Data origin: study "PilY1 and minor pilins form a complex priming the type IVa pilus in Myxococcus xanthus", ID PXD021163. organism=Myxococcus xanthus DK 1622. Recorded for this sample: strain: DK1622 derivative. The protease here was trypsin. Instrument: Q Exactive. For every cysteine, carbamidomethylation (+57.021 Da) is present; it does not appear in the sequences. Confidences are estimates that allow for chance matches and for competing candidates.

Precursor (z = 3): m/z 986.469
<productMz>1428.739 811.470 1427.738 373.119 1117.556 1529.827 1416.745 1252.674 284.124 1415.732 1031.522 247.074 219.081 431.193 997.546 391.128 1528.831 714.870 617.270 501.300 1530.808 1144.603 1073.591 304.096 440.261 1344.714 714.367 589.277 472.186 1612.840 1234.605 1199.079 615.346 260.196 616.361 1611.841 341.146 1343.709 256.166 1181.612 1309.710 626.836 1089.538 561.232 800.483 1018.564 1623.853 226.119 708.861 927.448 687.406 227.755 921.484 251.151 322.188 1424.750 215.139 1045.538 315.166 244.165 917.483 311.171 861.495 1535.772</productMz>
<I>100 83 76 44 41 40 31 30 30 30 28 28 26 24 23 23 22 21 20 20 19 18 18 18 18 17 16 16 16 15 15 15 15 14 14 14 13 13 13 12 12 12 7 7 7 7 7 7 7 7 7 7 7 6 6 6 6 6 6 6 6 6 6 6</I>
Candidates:
1) DMGSVAYGN(deam)GYAFAQDHVCILADQILK - high
Mods: deamidation on N9
Formula: C130H197N33O42S2
Calculated monoisotopic mass: 2956.3735 Da
Explained intensity: 30%
Taxon: Myxococcus xanthus
Neutral mass: 2956.385 Da
Order not shown by the fragments: D1-M2, G8-N9, G10-Y11, A12-F13, A14-Q15, H17-V18, C19-I20, D23-I25, L26-K27
Peak assignments: 219.08 = a2; 247.07 = b2; 260.20 = y2; 304.10 = b3; 315.17 = int GSVA; 373.12 = b4-H2O; 391.13 = b4; 472.19 = b5-H2O; 561.23 = b6; 616.36 = y5; 687.41 = y6; 800.48 = y7; 921.48 = y16^2; 1031.52 = y18^2; 1073.59 = y9; 1117.56 = y20^2; 1199.08 = y21^2; 1234.61 = y22^2; 1309.71 = y11; 1424.75 = y12; 1535.77 = y13-NH3; 1623.85 = y14